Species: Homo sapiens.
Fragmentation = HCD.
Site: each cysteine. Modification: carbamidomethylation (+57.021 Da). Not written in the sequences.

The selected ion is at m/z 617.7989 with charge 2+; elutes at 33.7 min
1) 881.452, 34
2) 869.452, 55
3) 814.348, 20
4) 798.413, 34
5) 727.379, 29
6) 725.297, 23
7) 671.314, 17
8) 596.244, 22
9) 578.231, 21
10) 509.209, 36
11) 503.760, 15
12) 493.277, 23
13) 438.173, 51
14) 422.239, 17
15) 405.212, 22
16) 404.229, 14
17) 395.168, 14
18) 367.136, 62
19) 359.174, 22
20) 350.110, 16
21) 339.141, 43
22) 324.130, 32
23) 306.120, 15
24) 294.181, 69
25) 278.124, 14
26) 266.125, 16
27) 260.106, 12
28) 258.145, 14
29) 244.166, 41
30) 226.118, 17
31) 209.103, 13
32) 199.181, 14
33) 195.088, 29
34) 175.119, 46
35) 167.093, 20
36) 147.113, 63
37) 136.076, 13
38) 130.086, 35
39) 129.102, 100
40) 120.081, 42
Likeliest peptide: [Acetyl]-EGHAASFAQFK (0.99)
PTMs: acetylation on the N-terminus | Molecular formula: C56H79N15O17 | Theoretical neutral mass: 1233.5778 Da | Precursor mass error: +4.4 ppm | Share of listed intensity explained: 45% | Cleavages seen: 8 of 10 | Source protein: Clathrin heavy chain 1 (CLTC, Q00610) | Measured neutral mass: 1233.583 Da | Order taken from the database: E1-G2, S6-F7
Peak annotations: {"129.102": "y1-H2O", "294.181": "y2", "147.113": "y1", "869.452": "y8", "120.081": "imm F", "130.086": "y1-NH3", "798.413": "y7", "727.379": "y6", "493.277": "y4", "405.212": "y3-NH3", "422.239": "y3", "266.125": "internal GHA", "503.760": "y9(2+)", "404.229": "y3-H2O"}